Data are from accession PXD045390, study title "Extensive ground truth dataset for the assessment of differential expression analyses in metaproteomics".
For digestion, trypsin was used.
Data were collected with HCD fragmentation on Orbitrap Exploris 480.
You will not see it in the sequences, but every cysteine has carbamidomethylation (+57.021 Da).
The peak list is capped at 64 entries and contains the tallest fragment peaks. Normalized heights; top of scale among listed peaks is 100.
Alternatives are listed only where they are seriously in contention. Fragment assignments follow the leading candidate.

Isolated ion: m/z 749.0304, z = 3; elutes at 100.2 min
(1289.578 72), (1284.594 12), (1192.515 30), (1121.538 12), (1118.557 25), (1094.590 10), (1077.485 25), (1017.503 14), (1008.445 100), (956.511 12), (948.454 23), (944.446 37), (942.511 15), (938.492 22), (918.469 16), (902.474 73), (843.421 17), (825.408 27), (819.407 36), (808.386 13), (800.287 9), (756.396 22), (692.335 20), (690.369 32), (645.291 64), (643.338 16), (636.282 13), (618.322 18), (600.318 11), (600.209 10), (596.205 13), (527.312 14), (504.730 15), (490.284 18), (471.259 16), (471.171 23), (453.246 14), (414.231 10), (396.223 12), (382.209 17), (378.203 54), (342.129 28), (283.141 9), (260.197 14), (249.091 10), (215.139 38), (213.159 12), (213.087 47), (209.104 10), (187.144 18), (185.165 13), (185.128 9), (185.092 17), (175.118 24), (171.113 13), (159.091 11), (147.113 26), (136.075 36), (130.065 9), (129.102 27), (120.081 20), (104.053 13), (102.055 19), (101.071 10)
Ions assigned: 147.11 [y1]; 260.20 [y2]; 490.28 [y4]; 690.37 [y6]; 819.41 [y7]; 948.45 [y8]; 1077.49 [y9]; 1192.52 [y10]; 1289.58 [y11]; 645.29 [y11++]; 414.23 [b5]; 527.31 [b6]; 756.40 [b8]; 843.42 [b9]; 956.51 [b10]; 129.10 [y1-H2O]; 636.28 [y11-H2O++]; 283.14 [b4-H2O]; 396.22 [b5-H2O]; 825.41 [b9-H2O]; 938.49 [b10-H2O]; 101.07 [a2]; 342.13 [PDE internal]; 471.17 [PDEE internal]; 102.06 [immonium E]
Plausible peptides:
1) AGATLLNDSIPDEEEAETELK [confident]
Monoisotopic mass: 2244.0645 Da
Precursor mass error: +2.2 ppm
Cleavages seen: 13 of 20
Observed mass: 2244.069 Da